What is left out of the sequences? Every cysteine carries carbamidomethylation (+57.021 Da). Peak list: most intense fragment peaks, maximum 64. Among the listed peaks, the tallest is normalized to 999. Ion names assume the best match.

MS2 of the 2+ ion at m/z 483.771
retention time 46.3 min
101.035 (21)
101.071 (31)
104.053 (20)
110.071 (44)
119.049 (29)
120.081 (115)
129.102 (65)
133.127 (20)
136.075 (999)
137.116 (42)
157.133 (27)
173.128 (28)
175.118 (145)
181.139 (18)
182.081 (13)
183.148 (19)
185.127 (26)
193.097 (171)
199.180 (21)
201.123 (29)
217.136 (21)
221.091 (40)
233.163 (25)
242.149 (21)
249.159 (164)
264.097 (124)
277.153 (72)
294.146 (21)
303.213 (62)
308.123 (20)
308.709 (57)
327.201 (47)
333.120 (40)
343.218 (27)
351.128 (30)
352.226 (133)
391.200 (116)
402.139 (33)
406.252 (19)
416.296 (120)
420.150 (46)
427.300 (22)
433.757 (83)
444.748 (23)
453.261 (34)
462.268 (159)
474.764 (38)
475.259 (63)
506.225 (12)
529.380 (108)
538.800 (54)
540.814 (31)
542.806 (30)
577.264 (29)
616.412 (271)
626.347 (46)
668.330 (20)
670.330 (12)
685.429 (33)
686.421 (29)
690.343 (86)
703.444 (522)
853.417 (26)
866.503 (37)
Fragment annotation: 136.075 Y immonium, 703.444 y6, 616.412 y5, 175.118 y1, 352.226 y6 2+, 264.097 b2, 416.296 y3, 529.380 y4, 433.757 y7 2+, 475.259 precursor-NH3 2+, 303.213 y2, 308.709 y5 2+, 420.150 b4-H2O, 333.120 b3-H2O, 474.764 precursor-H2O 2+, 866.503 y7, 685.429 y6-H2O, 351.128 b3, 686.421 y6-NH3, 201.123 internal SL, 173.128 internal SL-CO, 343.218 y6-H2O 2+, 101.035 b1
Matches:
1. (carb)-GYSSLLKR [firm, 99%]
PTMs: carbamylation on the N-terminus
Intensity explained: 62%
Protein's organism: Homo sapiens
Precursor neutral mass: 965.527 Da
Order not shown by the fragments: none

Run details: Source organism: Homo sapiens. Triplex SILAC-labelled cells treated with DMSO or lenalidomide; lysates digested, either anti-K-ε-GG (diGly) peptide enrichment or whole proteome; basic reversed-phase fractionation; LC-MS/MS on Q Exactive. Proteolysis: trypsin. These are HCD spectra.